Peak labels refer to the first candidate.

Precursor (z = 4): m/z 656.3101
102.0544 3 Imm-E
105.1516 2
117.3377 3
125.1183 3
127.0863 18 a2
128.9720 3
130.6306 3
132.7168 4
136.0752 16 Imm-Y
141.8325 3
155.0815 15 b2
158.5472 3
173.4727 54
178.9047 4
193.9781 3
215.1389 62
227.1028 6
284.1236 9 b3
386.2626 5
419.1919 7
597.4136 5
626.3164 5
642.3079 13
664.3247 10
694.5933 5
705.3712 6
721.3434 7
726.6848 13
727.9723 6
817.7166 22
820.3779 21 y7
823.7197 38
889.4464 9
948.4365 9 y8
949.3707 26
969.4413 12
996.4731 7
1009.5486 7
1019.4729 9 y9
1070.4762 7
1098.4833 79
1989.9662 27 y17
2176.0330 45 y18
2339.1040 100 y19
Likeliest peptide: GPEYWDQETRNVKAQSQTDRVD
Match confidence: strong
Other candidates: none
Calculated monoisotopic mass: 2621.2106 Da; Precursor mass error: +0.3 ppm; Share of listed intensity explained: 38%; Cleavages seen: 7 of 21; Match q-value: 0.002; Protein's organism: Homo sapiens

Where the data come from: The sample under study is from Homo sapiens. Conditions of this sample: material: B lymphoblastoid cells (EBV-transformed), HLA-DQ8 immunopurified peptides; extract: anti-HLA-DQ immunoaffinity, acid elution. Sample preparation did not include digestion with a protease. These spectra were measured on Orbitrap Fusion.